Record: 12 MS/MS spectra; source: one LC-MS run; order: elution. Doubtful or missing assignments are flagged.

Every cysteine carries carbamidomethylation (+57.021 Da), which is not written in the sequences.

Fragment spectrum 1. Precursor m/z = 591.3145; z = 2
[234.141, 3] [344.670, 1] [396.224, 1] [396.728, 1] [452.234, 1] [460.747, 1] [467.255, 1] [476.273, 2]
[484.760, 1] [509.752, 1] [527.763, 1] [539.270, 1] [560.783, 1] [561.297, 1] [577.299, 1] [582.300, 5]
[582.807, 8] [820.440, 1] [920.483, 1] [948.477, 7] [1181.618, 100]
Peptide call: KYREELESK
Confidence in the match: 90%
Close rivals: none found
Explained peaks: {"234.141": "y2", "344.670": "b5-H2O++", "476.273": "y4", "509.752": "b8-NH3++", "577.299": "b4", "582.300": "p-H2O++", "582.807": "p-NH3++", "920.483": "a7", "948.477": "b7", "1181.618": "p"}

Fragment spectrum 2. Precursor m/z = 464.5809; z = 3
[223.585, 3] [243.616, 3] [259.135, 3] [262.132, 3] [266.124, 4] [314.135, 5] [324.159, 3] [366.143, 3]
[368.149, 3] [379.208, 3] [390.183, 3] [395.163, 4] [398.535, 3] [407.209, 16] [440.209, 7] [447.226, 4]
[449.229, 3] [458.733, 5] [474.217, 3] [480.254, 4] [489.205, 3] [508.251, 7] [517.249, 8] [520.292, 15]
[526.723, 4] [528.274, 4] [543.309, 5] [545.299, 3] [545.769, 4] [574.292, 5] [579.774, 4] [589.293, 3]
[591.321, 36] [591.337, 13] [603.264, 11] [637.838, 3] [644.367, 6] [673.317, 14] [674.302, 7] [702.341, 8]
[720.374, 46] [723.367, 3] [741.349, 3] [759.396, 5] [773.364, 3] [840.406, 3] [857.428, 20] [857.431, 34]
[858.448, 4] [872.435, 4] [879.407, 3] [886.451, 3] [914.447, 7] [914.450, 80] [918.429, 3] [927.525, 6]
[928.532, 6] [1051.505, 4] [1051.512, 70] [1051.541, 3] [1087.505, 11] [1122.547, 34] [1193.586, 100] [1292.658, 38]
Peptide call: VVAAHGHEAIMTR
Confidence in the match: 99%
Close rivals: none found
Explained peaks: {"266.124": "int(AHG)", "379.208": "int(VAAH)", "390.183": "y3-NH3", "398.535": "y11+++", "407.209": "y3", "517.249": "y9-H2O++", "520.292": "y4", "591.321": "y5", "720.374": "y6", "840.406": "y7-NH3", "857.431": "y7", "872.435": "b9", "914.450": "y8", "1051.512": "y9", "1122.547": "y10", "1193.586": "y11", "1292.658": "y12"}

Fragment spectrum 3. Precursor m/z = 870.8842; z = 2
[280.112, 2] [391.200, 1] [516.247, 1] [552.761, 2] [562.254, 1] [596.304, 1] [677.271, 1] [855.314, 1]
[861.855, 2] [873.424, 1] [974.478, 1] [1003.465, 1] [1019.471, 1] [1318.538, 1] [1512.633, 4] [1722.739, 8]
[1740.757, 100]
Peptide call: EVGEFCETNRENEK
Confidence in the match: 60%
Close rivals: none found
Explained peaks: {"562.254": "b5", "1019.471": "y8", "1512.633": "y12", "1740.757": "p"}

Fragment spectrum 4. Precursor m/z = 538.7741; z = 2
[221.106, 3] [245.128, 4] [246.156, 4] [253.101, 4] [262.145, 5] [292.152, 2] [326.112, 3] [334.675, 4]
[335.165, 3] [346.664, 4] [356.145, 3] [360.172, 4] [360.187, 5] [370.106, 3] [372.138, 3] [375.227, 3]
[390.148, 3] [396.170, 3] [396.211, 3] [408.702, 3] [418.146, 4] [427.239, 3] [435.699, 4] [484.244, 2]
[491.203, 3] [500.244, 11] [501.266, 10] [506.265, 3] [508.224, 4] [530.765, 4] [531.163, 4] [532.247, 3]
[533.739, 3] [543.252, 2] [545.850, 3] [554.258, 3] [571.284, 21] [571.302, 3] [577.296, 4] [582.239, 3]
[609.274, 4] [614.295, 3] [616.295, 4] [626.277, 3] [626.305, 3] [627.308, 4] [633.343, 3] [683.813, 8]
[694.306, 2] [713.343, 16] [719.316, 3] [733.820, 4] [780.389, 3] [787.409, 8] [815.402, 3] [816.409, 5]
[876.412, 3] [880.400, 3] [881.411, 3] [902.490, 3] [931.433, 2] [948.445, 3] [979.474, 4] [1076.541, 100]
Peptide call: VREDAPFDK
Confidence in the match: 99%
Close rivals: none found
Explained peaks: {"262.145": "y2", "334.675": "b6++", "346.664": "y6++", "500.244": "b4", "506.265": "y4", "554.258": "b5-NH3", "571.284": "b5", "577.296": "y5", "787.409": "a7", "815.402": "b7", "1076.541": "p"}
Likely interfering peptide: FVDHHTYPDPEQK/3 at m/z 538.25, with y4 501.266, y5 616.295, y6 713.343, y7 876.412

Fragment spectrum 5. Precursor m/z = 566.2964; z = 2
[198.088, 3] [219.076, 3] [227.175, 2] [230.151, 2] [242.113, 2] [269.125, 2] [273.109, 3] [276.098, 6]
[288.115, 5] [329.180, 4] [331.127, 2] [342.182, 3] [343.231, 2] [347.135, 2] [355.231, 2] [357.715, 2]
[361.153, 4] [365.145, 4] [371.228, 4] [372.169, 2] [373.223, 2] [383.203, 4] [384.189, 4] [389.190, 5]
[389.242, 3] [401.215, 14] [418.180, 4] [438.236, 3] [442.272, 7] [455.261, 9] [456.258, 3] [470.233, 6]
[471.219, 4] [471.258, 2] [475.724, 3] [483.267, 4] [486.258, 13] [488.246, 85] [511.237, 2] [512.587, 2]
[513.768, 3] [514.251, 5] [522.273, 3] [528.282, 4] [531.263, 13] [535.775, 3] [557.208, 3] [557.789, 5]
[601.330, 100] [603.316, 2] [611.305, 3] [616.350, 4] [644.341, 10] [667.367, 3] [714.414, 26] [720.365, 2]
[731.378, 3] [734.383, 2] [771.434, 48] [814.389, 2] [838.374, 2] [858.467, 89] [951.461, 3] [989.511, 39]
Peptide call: AAMSGLLSPER
Confidence in the match: 99%
Close rivals: none found
Explained peaks: {"227.175": "int(LL)", "347.135": "int(AMSG)", "357.715": "y6++", "361.153": "b4", "371.228": "int(SGLL)", "383.203": "y3-H2O", "384.189": "y3-NH3", "401.215": "y3", "418.180": "b5", "470.233": "y4-H2O", "471.219": "y4-NH3", "486.258": "y9-H2O++", "488.246": "y4", "522.273": "y10-NH3++", "531.263": "b6", "557.789": "p-NH3++", "601.330": "y5", "616.350": "a7", "644.341": "b7", "714.414": "y6", "731.378": "b8", "771.434": "y7", "858.467": "y8", "989.511": "y9"}

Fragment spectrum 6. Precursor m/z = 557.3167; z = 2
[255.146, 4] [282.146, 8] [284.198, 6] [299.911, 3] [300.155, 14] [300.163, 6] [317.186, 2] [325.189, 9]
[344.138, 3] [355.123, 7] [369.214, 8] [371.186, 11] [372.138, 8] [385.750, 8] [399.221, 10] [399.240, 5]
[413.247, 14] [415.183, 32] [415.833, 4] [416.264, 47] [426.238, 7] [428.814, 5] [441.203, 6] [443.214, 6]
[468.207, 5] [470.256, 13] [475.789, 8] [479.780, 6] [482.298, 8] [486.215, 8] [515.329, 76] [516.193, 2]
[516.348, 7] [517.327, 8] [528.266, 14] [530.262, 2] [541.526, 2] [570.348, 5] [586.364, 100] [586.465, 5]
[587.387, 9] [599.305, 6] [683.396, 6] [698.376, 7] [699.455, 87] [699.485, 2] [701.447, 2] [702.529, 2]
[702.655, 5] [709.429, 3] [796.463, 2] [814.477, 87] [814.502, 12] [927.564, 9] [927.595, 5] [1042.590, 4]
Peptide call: ADIDLAVVAAR
Confidence in the match: 99%
Close rivals: none found
Explained peaks: {"282.146": "b3-H2O", "284.198": "int(LAV)", "300.155": "b3", "300.163": "y3-NH3", "399.240": "y4-NH3", "415.183": "b4", "416.264": "y4", "515.329": "y5", "528.266": "b5", "586.364": "y6", "599.305": "b6", "698.376": "b7", "699.455": "y7", "796.463": "y8-H2O", "814.477": "y8", "927.564": "y9", "1042.590": "y10"}

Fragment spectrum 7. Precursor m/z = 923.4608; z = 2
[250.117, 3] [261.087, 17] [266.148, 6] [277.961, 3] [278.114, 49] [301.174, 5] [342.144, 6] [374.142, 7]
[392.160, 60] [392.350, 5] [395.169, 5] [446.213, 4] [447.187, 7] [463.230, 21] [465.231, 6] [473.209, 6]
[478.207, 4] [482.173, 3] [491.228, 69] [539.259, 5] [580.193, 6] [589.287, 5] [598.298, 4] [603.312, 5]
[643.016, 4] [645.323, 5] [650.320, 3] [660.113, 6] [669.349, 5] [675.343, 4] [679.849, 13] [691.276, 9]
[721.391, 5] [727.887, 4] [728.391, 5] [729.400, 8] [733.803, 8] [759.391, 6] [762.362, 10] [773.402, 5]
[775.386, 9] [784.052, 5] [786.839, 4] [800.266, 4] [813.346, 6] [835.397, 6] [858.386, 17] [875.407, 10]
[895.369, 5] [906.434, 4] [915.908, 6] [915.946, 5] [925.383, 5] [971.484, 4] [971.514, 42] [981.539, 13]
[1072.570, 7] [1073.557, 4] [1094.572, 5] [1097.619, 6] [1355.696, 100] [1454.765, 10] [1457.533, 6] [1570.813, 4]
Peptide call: NYNVPWTPVTAQNVDK
Confidence in the match: 90%
Close rivals: none found
Explained peaks: {"250.117": "a2", "261.087": "b2-NH3", "278.114": "b2", "374.142": "b3-H2O", "392.160": "b3", "463.230": "a4", "473.209": "b4-H2O", "491.228": "b4", "603.312": "y5", "669.349": "y12-H2O++", "727.887": "y13++", "728.391": "y13++ 13C", "775.386": "y7", "858.386": "b7-NH3", "875.407": "b7", "971.514": "y9", "1072.570": "y10", "1355.696": "y12", "1454.765": "y13"}

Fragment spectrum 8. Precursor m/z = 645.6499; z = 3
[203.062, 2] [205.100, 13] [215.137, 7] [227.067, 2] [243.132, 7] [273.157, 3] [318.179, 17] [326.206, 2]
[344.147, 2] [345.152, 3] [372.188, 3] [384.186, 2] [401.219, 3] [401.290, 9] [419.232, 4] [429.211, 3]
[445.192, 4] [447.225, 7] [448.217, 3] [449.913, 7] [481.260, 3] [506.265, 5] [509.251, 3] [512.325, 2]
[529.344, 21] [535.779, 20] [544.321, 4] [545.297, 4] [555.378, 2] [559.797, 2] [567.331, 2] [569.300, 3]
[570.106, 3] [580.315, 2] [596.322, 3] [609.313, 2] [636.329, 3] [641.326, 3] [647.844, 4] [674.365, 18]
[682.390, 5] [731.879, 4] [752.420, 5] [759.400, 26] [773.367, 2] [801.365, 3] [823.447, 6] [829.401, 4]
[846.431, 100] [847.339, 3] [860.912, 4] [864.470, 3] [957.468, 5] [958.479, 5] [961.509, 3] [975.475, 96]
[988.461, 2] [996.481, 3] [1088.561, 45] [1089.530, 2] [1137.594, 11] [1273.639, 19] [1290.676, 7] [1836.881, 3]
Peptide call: VDEEDPIGAWAAHNAALR
Confidence in the match: 90%
Close rivals: none found
Explained peaks: {"344.147": "b3", "544.321": "y5", "569.300": "y11++", "674.365": "y13++", "731.879": "y14++", "752.420": "y7", "823.447": "y8", "860.912": "y16++", "1137.594": "y11"}

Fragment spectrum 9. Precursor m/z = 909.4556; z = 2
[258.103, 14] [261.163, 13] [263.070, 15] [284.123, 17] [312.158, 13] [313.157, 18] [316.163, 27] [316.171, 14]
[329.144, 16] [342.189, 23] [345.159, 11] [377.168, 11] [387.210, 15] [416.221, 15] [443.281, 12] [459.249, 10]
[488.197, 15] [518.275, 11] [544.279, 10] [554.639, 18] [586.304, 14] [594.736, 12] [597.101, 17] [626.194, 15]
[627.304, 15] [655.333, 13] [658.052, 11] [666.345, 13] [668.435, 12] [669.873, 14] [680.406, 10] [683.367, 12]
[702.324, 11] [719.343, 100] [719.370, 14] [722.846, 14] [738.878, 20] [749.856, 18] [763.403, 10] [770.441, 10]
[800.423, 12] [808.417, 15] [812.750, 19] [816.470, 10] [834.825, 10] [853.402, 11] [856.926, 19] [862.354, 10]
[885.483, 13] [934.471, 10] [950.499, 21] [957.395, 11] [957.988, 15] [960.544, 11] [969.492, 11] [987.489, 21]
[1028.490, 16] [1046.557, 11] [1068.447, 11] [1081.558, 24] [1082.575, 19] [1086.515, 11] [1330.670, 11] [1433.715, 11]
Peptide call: MAIAAADQLTLPTMENK
Confidence in the match: 90%
Close rivals: none found
Explained peaks: {"316.171": "b3", "387.210": "b4", "702.324": "y6-NH3", "719.343": "y6", "808.417": "y15++", "969.492": "b10-NH3", "1046.557": "y9", "1081.558": "b11-H2O", "1082.575": "b11-NH3"}

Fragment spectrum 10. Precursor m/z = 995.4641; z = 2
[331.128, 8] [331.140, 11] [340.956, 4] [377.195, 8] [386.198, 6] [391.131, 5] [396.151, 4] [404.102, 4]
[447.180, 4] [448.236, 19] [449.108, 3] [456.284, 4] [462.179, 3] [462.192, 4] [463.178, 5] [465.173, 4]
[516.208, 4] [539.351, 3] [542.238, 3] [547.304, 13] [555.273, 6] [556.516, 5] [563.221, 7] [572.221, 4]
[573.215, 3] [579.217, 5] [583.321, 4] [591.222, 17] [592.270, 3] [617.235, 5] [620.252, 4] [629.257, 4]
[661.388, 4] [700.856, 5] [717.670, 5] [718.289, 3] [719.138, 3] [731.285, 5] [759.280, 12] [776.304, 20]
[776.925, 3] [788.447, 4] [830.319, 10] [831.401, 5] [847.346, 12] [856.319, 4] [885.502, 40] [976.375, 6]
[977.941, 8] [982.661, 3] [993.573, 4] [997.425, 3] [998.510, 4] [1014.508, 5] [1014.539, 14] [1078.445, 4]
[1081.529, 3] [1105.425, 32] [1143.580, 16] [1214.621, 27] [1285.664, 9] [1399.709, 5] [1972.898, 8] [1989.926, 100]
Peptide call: SGWMENAAEEPQLVAAMR
Confidence in the match: 99%
Close rivals: none found
Explained peaks: {"331.140": "b3", "377.195": "y3", "448.236": "y4", "462.179": "b4", "547.304": "y5", "573.215": "b5-H2O", "591.222": "b5", "759.280": "b7-NH3", "776.304": "b7", "788.447": "y7", "830.319": "b8-NH3", "847.346": "b8", "885.502": "y8", "976.375": "b9", "1014.539": "y9", "1105.425": "b10", "1143.580": "y10", "1214.621": "y11", "1285.664": "y12", "1399.709": "y13", "1989.926": "p"}

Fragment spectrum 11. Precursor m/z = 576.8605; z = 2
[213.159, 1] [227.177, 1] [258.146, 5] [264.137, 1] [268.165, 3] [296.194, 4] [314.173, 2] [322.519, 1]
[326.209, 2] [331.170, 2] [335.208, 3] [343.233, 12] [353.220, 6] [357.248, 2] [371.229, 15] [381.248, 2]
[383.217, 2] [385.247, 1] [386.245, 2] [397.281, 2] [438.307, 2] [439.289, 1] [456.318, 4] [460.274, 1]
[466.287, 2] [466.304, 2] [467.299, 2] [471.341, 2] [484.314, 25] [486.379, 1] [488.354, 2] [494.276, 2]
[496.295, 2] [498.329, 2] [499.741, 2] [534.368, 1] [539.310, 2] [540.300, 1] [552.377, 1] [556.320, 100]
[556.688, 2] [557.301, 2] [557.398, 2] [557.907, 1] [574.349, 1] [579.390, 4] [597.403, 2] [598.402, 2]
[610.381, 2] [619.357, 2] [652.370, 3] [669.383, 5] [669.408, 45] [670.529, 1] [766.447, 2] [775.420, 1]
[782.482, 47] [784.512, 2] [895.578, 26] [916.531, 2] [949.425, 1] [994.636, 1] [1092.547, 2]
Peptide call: SAVILLPGLNR
Confidence in the match: 99%
Close rivals: none found
Explained peaks: {"213.159": "int(VI)", "227.177": "int(IL)", "258.146": "b3", "268.165": "int(LPG)", "335.208": "y6++", "343.233": "a4", "353.220": "b4-H2O", "371.229": "b4", "381.248": "int(LLPG)", "397.281": "int(AVIL)", "456.318": "a5", "466.304": "b5-H2O", "484.314": "b5", "556.320": "y5", "579.390": "b6-H2O", "597.403": "b6", "652.370": "y6-NH3", "669.408": "y6", "782.482": "y7", "895.578": "y8", "994.636": "y9"}

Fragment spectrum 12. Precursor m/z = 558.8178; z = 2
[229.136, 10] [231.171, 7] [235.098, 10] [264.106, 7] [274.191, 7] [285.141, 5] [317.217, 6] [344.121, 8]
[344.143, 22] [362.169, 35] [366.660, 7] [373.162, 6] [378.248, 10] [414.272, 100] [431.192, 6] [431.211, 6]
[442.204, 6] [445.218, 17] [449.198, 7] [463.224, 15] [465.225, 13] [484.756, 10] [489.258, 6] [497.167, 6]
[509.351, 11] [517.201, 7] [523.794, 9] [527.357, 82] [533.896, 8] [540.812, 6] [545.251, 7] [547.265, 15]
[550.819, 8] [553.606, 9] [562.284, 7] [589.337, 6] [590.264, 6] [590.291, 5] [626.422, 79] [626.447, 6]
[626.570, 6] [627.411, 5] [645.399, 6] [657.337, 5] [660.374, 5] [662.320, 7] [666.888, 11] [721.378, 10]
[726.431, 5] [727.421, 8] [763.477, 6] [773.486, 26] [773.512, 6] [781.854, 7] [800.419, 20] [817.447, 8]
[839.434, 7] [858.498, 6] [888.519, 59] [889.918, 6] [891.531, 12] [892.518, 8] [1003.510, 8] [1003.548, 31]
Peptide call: LDDFVLPIGK
Confidence in the match: 99%
Close rivals: none found
Explained peaks: {"317.217": "y3", "344.143": "b3", "362.169": "int(DFV)", "414.272": "y4", "527.357": "y5", "562.284": "a5", "590.291": "b5", "626.422": "y6", "773.486": "y7", "800.419": "b7", "888.519": "y8", "1003.548": "y9"}

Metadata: The specimen is from Brucella abortus. Digestion: trypsin. Instrument | timsTOF Pro.